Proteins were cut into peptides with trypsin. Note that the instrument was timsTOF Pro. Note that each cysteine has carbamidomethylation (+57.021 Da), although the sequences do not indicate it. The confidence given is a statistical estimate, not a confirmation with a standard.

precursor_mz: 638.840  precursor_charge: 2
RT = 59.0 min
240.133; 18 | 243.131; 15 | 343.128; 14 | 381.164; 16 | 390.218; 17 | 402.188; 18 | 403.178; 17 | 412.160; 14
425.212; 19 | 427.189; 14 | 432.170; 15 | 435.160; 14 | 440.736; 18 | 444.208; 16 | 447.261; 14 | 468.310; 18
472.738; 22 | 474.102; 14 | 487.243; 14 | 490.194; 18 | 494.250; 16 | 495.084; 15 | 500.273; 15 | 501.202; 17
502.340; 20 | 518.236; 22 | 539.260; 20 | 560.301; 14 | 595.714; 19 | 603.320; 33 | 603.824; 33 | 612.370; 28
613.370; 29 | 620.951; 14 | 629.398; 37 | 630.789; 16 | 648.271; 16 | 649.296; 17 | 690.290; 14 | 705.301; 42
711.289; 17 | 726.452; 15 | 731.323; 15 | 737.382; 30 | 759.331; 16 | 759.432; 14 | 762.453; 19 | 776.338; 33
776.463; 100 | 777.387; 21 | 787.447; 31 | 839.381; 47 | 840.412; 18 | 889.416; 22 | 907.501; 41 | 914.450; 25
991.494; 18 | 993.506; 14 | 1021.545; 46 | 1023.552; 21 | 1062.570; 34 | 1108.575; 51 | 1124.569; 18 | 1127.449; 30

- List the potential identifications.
  APSNMFQIIQK
Confidence: 99%

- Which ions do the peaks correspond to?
  - b5, 501.20
- y10^2+, 603.32
- y10^2+ isotope, 603.82
- y5-NH3, 612.37
- y5, 629.40
- b6, 648.27
- PSNMFQ internal, 705.30
- y6-NH3, 759.43
- b7, 776.34
- y6, 776.46
- b8, 889.42
- y7, 907.50
- y8, 1021.55
- y9, 1108.58

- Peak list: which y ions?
  y5, y6, y7, y8, y9 and y10.

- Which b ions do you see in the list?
  b5, b6, b7 and b8.

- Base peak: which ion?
  Identity of m/z 776.463: y6 - the last 6 residues (FQIIQK), charge 1+.